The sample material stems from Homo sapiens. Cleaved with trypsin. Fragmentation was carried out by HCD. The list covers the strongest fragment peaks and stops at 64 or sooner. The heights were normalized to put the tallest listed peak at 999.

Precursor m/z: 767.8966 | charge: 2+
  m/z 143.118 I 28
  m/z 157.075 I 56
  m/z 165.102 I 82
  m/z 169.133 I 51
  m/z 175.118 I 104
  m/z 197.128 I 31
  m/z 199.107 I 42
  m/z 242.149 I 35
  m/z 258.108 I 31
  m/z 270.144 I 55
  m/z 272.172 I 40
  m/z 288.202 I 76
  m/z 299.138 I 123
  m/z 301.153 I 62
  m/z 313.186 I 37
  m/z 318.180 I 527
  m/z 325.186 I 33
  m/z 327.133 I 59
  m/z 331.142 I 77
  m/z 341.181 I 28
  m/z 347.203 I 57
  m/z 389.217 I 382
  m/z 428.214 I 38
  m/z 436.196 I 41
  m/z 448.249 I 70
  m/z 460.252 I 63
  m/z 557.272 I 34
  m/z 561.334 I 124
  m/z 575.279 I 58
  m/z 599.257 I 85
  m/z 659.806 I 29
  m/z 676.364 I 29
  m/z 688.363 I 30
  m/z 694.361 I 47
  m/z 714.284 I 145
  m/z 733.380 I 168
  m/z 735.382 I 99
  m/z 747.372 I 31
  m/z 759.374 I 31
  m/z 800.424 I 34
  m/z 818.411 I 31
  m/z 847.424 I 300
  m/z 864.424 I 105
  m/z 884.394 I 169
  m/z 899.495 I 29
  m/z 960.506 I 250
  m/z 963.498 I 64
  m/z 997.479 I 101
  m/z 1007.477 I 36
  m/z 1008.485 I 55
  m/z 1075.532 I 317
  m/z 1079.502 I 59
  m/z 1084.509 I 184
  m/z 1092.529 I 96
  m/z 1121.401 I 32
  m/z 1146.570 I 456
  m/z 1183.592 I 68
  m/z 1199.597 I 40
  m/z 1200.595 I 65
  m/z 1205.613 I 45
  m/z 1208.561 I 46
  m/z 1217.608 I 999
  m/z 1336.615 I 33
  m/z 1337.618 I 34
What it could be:
* [Acetyl]-FKAADLNGDLTATR - 0.95
Mods: acetylation on the N-terminus
Elemental formula: C66H107N19O23
Source protein: Reticulocalbin-1 (RCN1, Q15293)
Position in protein: 175-188
Neutral mass: 1533.779 Da
Residues the ladder does not order: F1-K2, A12-T13
Ion assignments: 175.118 y1; 258.108 int AAD; 301.153 b2-NH3; 318.180 b2; 347.203 y3; 389.217 b3; 448.249 y4; 460.252 b4; 557.272 b5-H2O; 561.334 y5; 575.279 b5; 676.364 y6; 688.363 b6; 733.380 y7; 759.374 precursor-NH3++; 847.424 y8; 960.506 y9; 1075.532 y10; 1146.570 y11; 1199.597 y12-H2O; 1217.608 y12